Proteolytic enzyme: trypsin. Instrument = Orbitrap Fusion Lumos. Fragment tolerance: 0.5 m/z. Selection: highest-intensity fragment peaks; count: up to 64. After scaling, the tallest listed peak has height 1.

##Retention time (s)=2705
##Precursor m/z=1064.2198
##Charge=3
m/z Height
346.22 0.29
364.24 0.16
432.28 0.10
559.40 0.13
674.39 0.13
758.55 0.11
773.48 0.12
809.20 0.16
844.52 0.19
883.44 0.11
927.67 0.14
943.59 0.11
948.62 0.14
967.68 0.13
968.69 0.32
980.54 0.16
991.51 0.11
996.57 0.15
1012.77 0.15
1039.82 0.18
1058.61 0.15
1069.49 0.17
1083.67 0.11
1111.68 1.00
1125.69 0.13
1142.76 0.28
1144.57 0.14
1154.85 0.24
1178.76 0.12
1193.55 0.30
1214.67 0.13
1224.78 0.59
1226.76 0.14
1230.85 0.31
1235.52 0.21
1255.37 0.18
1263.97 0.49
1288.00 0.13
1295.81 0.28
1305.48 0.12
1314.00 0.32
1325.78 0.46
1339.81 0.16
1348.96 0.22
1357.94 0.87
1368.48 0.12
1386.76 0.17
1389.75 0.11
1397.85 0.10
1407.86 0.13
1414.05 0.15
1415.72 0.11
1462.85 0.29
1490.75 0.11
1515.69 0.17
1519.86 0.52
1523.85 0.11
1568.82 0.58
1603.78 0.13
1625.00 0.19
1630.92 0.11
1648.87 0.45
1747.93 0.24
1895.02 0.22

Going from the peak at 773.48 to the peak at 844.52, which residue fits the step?
The residue mass of alanine (A) is 71.04, which matches the gap of 71.04.

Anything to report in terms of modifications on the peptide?
None.

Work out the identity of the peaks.
432.28,y4
674.39,y6
773.48,y7
844.52,y8
943.59,y9
1111.68,y11
1224.78,y12
1325.78,y13
1462.85,y14
1519.86,y15
1648.87,y16
1747.93,y17
1895.02,y18
1012.77,y19++
1069.49,y20++
1142.76,y21++
1235.52,y24++
1263.97,y25++
1314.00,y26++
1357.94,y27++
364.24,b3
996.57,y10-H2O
1630.92,y16-H2O
1348.96,y27-H2O++
346.22,b3-H2O
1415.72,a14
1058.61,precursor-H2O+++

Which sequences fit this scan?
{"ISYISTGGGAFLEFVEGHTLPAVAVLEERGA": 0.99}

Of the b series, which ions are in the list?
b3.